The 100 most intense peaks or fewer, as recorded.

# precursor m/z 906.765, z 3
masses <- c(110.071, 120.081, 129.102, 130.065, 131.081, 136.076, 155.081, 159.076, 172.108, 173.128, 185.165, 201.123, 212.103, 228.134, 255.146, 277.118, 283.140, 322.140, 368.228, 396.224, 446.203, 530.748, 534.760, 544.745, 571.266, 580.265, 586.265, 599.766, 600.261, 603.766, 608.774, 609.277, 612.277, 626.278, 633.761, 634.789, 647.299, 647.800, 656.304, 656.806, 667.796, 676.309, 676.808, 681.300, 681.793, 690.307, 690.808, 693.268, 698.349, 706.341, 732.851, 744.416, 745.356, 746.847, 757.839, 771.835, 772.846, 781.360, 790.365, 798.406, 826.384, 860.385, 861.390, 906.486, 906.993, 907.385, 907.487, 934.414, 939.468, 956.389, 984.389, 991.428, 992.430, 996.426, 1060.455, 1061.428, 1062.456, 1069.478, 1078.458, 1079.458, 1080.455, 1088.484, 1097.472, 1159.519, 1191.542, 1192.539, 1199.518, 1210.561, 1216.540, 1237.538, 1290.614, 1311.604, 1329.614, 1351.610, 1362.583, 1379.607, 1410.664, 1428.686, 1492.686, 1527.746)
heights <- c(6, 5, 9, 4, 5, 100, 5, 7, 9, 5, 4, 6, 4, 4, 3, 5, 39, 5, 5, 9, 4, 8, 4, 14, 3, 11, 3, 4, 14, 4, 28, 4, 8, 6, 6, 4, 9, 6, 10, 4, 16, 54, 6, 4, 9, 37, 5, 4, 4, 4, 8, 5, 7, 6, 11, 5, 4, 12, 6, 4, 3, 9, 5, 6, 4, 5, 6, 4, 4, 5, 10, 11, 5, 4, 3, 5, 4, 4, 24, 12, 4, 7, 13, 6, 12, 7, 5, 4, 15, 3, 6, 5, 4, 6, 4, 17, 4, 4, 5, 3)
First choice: LSQMQTHISDTSVVLSMDNNRNLD
Estimated confidence: fairly confident, 90%
PTMs: none
Molecular formula: C110H184N34O42S2
Peak annotations:
  110.071 imm(H)
  173.128 a2
  201.123 b2
  571.266 b10 2+
  656.304 b12-H2O 2+
  656.806 b12-H2O 2+ iso1
  706.341 b13-NH3 2+
  745.356 y6
  826.384 b7
  860.385 y7
  861.390 y7 iso1
  939.468 b8
  991.428 y8
  992.430 y8 iso1
  1060.455 y9-H2O
  1061.428 y9-NH3
  1078.458 y9
  1079.458 y9 iso1
  1080.455 y9 iso2
  1191.542 y10
  1192.539 y10 iso1
  1290.614 y11
  1311.604 b12-H2O
  1329.614 b12
  1410.664 b13-H2O
  1428.686 b13
  1527.746 b14

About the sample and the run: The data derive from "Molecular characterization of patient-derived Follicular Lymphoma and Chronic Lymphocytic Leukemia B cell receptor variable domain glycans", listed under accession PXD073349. The sample comes from Homo sapiens. Experimental condition: material: B cell receptor immunoglobulin (gel band); isotype: IgM. Protease used: Glu-C. The measurements were made on Orbitrap Exploris 480.